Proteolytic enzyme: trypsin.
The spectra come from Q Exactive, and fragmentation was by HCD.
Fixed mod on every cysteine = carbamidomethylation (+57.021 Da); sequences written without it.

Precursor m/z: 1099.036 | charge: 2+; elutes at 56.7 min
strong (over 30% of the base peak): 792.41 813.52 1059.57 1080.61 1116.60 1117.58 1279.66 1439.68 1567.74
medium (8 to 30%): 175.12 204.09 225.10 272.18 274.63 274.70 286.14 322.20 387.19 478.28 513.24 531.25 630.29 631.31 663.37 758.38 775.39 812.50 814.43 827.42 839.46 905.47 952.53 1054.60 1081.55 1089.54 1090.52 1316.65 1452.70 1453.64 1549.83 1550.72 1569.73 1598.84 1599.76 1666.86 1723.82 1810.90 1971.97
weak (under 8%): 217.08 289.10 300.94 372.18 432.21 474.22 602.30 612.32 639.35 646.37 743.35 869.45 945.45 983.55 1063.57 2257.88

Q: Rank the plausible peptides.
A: AVDTSGVQCYGPGIEGQGVFR
Match confidence: confident, 99%

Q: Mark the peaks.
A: 1116.60 y11, 1059.57 y10, 1439.68 y13, 1567.74 y14, 1279.66 y12, 792.41 y7, 663.37 y6, 531.25 b6, 175.12 y1, 1550.72 y14-NH3, 1723.82 y16, 478.28 y4, 1810.90 y17, 322.20 y2, 1090.52 precursor-NH3^2, 286.14 b3, 387.19 b4, 513.24 b6-H2O, 775.39 y7-NH3, 758.38 b8, 631.31 y12-H2O^2, 905.47 y8, 217.08 int DT, 474.22 b5

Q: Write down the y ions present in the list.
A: y1, y2, y4, y6, y7, y8, y10, y11, y12, y13, y14, y16 and y17.

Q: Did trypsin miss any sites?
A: Count: 0.

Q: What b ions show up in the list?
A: b3, b4, b5, b6 and b8.